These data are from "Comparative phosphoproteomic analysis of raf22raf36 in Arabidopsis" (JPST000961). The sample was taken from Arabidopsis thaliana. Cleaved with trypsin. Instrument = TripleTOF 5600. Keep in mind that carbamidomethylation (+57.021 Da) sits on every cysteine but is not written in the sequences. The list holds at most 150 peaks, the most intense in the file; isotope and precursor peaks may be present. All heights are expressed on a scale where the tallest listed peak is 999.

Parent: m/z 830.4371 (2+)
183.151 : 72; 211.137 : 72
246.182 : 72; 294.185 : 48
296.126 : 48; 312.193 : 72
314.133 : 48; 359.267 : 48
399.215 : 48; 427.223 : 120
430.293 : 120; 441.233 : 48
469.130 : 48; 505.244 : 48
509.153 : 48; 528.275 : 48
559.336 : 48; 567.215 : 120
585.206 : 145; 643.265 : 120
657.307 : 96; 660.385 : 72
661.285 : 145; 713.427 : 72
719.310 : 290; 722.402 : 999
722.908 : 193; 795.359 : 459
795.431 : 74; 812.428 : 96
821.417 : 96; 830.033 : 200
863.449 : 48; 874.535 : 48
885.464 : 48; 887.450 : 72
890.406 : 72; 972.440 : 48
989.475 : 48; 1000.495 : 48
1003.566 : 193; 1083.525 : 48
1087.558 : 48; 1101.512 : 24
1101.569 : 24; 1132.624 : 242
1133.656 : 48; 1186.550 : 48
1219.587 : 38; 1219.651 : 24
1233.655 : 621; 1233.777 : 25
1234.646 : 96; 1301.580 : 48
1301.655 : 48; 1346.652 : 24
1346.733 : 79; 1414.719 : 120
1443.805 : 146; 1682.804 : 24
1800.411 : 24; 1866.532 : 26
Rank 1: DTPLTEETITEAIVK
Conf.: very high
Lower-ranked matches: none
PTMs: none
Formula: C72H122N16O28
Calculated mass: 1658.8614 Da
Precursor mass error: -1.1 ppm
Matched intensity: 54%
Backbone bonds with an ion: 10 of 14
Peak annotations:
246.182 y_2+
359.267 y_3+
559.336 y_5+
660.385 y_6+
874.535 y_8+
1003.566 y_9+
1132.624 y_10+
1233.655 y_11+
1346.733 y_12+
1443.805 y_13+
722.402 y_13++
314.133 b_3+
427.223 b_4+
528.275 b_5+
657.307 b_6+
1000.495 b_9+
1101.512 b_10+
1414.719 b_13+
296.126 b_3-H2O+
1083.525 b_10-H2O+
821.417 p-H2O++
312.193 internal TPL
441.233 internal PLTE
722.908 y_13++ iso1